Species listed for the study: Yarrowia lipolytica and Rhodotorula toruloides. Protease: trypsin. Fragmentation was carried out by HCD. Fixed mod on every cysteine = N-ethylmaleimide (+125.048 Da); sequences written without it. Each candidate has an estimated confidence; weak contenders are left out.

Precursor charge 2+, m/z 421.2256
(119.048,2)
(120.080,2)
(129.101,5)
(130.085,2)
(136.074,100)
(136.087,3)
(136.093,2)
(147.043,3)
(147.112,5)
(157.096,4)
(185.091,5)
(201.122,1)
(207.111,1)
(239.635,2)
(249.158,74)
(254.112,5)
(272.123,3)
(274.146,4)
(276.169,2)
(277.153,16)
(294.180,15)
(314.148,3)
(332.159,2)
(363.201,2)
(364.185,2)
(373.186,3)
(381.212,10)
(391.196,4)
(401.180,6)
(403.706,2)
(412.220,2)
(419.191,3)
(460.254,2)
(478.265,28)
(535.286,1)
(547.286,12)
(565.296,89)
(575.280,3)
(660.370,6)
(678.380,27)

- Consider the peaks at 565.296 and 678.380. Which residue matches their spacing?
  It works out to 113.084, which fits leucine or isoleucine (L/I) (residue mass 113.084).

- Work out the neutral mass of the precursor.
  The neutral mass is 840.437 Da, from (m/z − 1.00728) × 2.

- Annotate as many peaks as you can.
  {"120.080": "Imm-F", "129.101": "y1-H2O+", "130.085": "y1-NH3+", "136.074": "Imm-Y", "147.112": "y1+", "157.096": "SP-CO internal", "185.091": "SP internal", "201.122": "LS internal", "239.635": "y4++", "249.158": "a2+", "254.112": "SPS-H2O internal", "272.123": "SPS internal", "274.146": "y5-H2O++", "276.169": "y2-H2O+", "277.153": "b2+", "294.180": "y2+", "314.148": "PSF-H2O internal", "332.159": "PSF internal", "363.201": "y3-H2O+", "364.185": "b3+", "381.212": "y3+", "412.220": "prec-H2O++", "419.191": "SPSF internal", "460.254": "y4-H2O+", "478.265": "y4+", "547.286": "y5-H2O+", "565.296": "y5+", "660.370": "y6-H2O+", "678.380": "y6+"}

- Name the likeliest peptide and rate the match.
  YLSPSFK
Estimated confidence: 99%